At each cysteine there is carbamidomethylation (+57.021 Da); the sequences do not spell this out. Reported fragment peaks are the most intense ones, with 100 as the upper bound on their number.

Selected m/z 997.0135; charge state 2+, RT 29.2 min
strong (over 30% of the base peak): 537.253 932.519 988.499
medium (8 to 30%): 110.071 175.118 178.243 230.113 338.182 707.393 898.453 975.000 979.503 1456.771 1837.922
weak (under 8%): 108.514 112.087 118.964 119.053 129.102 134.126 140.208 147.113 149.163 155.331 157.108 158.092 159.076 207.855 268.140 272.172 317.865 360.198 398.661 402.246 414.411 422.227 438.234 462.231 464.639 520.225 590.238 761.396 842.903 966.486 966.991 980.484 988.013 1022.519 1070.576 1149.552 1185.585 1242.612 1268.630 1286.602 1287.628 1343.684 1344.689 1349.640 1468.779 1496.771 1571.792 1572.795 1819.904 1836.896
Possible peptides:
- RQHDLCIVYTPLHGAGR: 99%
PTMs: only the fixed ones
Chemical formula: C86H137N29O24S
Mass error: +0.6 ppm
Share of listed intensity explained: 47%
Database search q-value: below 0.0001
Measured neutral mass: 1992.012 Da
Order not fixed by the main ion series: Q2-H3, C6-I7, P11-L12, G14-G16
Peak assignments: 175.118 = y1, 360.198 = y4, 707.393 = y7, 1070.576 = y10, 1343.684 = y12, 1456.771 = y13, 1571.792 = y14, 1836.896 = y16, 422.227 = b3, 537.253 = b4, 1022.519 = b8, 1185.585 = b9, 1496.771 = b12, 157.108 = y1-H2O, 158.092 = y1-NH3, 1819.904 = y16-NH3, 268.140 = b2-NH3, 520.225 = b4-NH3, 1268.630 = b10-H2O, 1468.779 = a12, 988.013 = precursor-H2O²⁺, 988.499 = precursor-NH3²⁺, 110.071 = Imm-H, 112.087 = Imm-R-NH3, 1344.689 = y12 iso1, 1572.795 = y14 iso1
Likely interfering peptide: TGAISTDAENHHLMDNLR, charge 2, m/z 997.97; its peaks: 159.076 = b2, 230.113 = b3, 402.246 = y3, 761.396 = y6, 898.453 = y7, 1149.552 = y9, 1349.640 = y11

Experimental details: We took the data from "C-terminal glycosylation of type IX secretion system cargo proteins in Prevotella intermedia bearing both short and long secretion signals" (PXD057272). The sample originates from Prevotella intermedia ATCC 25611 = DSM 20706. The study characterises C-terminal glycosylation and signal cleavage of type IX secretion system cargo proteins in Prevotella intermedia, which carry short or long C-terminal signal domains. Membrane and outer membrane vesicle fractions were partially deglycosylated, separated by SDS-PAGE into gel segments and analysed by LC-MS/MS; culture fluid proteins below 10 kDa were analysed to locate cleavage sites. Recorded for this sample: strain: ATCC 25611; medium: brain-heart infusion and tryptic soy broth with hemin, vitamin K and cysteine; time: 24 h growth. Enzyme: trypsin. Spectrometer: Orbitrap Fusion Lumos.